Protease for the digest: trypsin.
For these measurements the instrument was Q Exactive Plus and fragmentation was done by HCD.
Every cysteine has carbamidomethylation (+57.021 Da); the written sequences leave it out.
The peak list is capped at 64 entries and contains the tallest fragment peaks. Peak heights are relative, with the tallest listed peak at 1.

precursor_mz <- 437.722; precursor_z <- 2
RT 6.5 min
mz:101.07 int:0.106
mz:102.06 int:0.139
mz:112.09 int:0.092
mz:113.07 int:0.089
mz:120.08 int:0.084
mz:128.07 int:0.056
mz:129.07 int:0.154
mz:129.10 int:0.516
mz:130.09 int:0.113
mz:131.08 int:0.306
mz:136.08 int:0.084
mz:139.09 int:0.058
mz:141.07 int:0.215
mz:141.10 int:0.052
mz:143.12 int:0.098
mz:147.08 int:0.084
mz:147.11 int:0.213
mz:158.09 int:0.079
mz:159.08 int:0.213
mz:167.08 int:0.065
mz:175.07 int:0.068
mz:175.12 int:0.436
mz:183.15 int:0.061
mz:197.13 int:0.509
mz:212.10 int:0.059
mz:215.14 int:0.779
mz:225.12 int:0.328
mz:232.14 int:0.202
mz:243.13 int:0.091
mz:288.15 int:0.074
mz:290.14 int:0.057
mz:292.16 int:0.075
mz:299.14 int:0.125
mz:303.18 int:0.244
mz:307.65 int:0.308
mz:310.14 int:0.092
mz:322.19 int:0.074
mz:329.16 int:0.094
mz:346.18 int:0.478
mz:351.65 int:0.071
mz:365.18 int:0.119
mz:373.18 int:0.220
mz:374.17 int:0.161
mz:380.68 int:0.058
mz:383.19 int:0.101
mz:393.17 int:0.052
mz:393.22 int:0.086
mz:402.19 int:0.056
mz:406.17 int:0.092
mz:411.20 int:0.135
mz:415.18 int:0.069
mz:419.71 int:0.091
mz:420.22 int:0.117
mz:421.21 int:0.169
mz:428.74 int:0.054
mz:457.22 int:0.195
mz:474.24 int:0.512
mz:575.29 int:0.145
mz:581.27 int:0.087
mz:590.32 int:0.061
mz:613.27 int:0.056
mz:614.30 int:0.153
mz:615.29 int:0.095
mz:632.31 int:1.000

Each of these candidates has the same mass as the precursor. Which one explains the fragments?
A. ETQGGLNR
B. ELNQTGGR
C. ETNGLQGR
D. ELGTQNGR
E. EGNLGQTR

Option D, ELGTQNGR. Totals of matched b and y ions: 1 for A, 4 for B, 2 for C, 8 for D and 1 for E.

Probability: 0.99
Assigned peaks: 632.31 (y6+), 215.14 (a2+), 474.24 (y4+), 346.18 (y3+), 175.12 (y1+), 225.12 (b2-H2O+), 307.65 (y6-H2O++), 131.08 (GT-CO internal), 141.07 (GT-H2O internal), 159.08 (GT internal), 232.14 (y2+), 457.22 (y4-NH3+), 614.30 (y6-H2O+), 575.29 (y5+), 102.06 (a1+), 101.07 (immonium Q), 383.19 (b4-H2O+), 615.29 (y6-NH3+), 329.16 (y3-NH3+), 112.09 (immonium R-NH3), 243.13 (b2+), 158.09 (y1-NH3+), 288.15 (y5++)